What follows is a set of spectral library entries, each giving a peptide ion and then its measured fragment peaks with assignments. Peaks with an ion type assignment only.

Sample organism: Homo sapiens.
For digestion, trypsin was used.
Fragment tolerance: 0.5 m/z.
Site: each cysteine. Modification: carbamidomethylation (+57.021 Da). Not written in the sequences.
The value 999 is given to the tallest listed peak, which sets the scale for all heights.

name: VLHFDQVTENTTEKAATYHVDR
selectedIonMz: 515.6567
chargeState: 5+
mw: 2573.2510
mzs: [175.11, 185.13, 350.29, 389.21, 497.19, 526.23, 579.22, 612.33, 672.31, 689.32, 696.40, 740.30, 741.21, 753.27, 790.34, 861.39, 932.34]
intensities: [544, 375, 254, 243, 321, 245, 518, 309, 216, 441, 265, 646, 233, 342, 999, 556, 240]
ann: ["y1", "a2", "b3", "y3", "b4", "y4", "y15+++", "b5", "y5-NH3", "y5", "y12++", "b6", "b6 isotope", "y13++", "y6", "y7", "y8"]
P(correct): 99%

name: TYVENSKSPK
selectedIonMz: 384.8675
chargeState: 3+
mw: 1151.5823
mzs: [129.12, 136.14, 147.01, 221.08, 237.11, 244.13, 295.21, 313.11, 331.03, 395.12, 444.67, 546.16, 660.28, 661.26, 789.32, 790.30]
intensities: [179, 999, 65, 81, 422, 89, 99, 46, 116, 39, 44, 78, 121, 40, 125, 52]
ann: ["y1-H2O", "Imm-Y", "y1", "y6+++ or y4-H2O++", "a2", "y2", "b5-H2O++", "y3-H2O", "y3", "y7++", "y8++", "y5", "y6", "y6 isotope", "y7", "y7 isotope"]
P(correct): 99%